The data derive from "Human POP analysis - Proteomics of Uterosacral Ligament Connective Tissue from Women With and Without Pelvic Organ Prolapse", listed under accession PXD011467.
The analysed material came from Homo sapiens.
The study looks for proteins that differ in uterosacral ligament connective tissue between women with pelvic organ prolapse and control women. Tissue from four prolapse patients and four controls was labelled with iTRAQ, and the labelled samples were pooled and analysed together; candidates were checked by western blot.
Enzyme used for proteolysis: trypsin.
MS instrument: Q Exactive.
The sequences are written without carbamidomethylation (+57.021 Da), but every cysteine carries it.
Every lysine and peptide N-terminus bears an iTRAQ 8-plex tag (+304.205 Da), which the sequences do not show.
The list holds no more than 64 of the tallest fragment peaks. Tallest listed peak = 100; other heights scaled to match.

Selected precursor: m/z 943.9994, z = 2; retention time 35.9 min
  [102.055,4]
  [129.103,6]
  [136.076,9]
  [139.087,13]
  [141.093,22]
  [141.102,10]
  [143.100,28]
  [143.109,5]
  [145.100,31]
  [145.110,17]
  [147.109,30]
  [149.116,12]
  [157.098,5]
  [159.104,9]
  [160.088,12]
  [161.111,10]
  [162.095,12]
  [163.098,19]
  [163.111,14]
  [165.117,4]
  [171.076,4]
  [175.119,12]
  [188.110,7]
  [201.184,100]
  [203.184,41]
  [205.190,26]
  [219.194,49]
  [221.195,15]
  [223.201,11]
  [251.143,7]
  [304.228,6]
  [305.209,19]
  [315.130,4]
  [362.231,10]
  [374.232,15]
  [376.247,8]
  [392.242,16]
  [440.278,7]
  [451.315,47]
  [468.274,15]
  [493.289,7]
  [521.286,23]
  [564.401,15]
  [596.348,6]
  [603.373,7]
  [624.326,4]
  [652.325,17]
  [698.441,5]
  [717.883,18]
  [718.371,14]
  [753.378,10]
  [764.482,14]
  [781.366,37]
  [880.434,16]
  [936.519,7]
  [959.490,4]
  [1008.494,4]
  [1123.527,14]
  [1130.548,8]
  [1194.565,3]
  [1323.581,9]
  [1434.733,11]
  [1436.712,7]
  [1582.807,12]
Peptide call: SEMEVQDAELK
Chance of being right: 99%
Monoisotopic mass: 1885.9917 Da
Precursor mass error: -3.9 ppm
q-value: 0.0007
Organism: Homo sapiens
Residues the ladder does not order: none
Explained peaks: 451.315 y(1); 564.401 y(2); 764.482 y(4); 392.242 b(1); 521.286 b(2); 652.325 b(3); 781.366 b(4); 880.434 b(5); 1008.494 b(6); 1123.527 b(7); 1194.565 b(8); 1323.581 b(9); 1436.712 b(10); 493.289 a(2); 624.326 a(3); 753.378 a(4); 315.130 int(QDA); 102.055 imm(E)